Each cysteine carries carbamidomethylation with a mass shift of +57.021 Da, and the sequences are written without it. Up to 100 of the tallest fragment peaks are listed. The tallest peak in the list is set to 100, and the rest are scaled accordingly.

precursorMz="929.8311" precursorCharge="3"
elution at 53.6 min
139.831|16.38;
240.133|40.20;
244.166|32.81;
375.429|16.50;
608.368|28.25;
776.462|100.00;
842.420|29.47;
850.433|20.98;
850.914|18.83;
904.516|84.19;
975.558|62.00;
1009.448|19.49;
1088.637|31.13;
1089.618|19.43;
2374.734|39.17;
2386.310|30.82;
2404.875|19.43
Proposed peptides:
* QKPAAMSQPSPFGPFGALAGAPAPAPVPK - 0.90
Elemental formula: C129H199N33O34S
Monoisotopic mass: 2786.4578 Da
Error: +4.9 ppm
Intensity explained: 70%
Backbone bonds with an ion: 7 of 28
Taxon: Caenorhabditis elegans
Residues the ladder does not order: Q1-Q8, P9-A17, G20-A21, P22-A23, P24-V27, P28-K29
What each peak is: 240.133 -> b2-NH3, 244.166 -> y2, 608.368 -> y6, 776.462 -> y8, 842.420 -> b8, 850.433 -> b17²⁺, 904.516 -> y10, 975.558 -> y11, 1088.637 -> y12

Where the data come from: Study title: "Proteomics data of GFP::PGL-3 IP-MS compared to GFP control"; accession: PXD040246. Sample: Caenorhabditis elegans. Conditions of this sample: material: embryos; treatment: heat stress (26 °C); extract: GFP-Trap immunoprecipitation. The proteins had been digested by trypsin. Instrument and fragmentation method: Orbitrap Exploris 480, HCD.